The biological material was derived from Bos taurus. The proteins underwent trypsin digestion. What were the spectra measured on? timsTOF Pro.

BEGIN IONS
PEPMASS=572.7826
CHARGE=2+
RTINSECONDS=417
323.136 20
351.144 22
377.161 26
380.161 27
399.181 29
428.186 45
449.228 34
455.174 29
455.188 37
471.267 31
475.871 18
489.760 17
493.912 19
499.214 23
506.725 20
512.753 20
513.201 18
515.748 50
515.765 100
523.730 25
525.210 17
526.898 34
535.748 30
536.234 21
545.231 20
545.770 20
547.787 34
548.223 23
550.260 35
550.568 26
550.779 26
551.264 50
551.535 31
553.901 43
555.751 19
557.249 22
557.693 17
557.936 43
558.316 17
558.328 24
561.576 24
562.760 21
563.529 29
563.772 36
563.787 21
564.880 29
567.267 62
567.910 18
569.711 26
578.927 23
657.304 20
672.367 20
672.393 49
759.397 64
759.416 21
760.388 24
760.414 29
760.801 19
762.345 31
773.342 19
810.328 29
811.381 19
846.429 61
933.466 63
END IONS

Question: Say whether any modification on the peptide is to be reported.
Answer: Yes. Mods: carbamidomethylation on the N-terminus.

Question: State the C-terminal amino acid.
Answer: The residue is lysine (K).

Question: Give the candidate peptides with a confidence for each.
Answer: [+57.0215]-GPSSSGGPSQVK (prob. 0.85)

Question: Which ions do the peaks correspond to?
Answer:
| m/z | ion |
|---|---|
| 455.188 | b5-H2O |
| 515.765 | y11++ |
| 558.328 | y5 |
| 563.772 | parent-H2O++ |
| 672.367 | y7 |
| 759.397 | y8 |
| 846.429 | y9 |
| 933.466 | y10 |

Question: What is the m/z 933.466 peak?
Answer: The annotation at m/z 933.466 is y10, which stands for the last 10 residues (SSSGGPSQVK), charge 1+.